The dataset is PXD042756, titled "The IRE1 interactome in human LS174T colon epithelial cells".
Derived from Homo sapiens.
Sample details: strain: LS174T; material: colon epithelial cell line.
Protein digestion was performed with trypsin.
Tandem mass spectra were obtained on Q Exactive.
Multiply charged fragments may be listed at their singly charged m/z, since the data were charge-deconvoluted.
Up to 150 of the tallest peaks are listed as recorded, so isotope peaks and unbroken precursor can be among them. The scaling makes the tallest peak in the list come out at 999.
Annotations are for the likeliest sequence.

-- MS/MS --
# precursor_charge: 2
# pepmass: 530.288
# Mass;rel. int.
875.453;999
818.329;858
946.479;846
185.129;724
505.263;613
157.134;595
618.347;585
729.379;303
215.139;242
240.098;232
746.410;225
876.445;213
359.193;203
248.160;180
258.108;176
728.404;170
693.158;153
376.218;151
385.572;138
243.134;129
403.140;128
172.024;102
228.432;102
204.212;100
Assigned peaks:
mz,ion
248.160,y2 +TK
376.218,y3 +Q
505.263,y4 +E
618.347,y5 +L
746.410,y6 +Q
875.453,y7 +E
946.479,y8 +A
185.129,b2 +LA
359.193,y3-NH3
728.404,y6-H2O
729.379,y6-NH3
157.134,a2
215.139,internal LE-CO
240.098,internal EQ-H2O
243.134,internal LE
258.108,internal EQ
Call: LAEQLEQTK [near certain, 99%]
Modifications: none | Molecular formula: C45H78N12O17 | Share of listed intensity explained: 78% | Cleavages seen: 7 of 8 | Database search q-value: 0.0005 | Taxon: Homo sapiens | Neutral mass: 1058.561 Da | Residues whose order the peaks leave open: T8-K9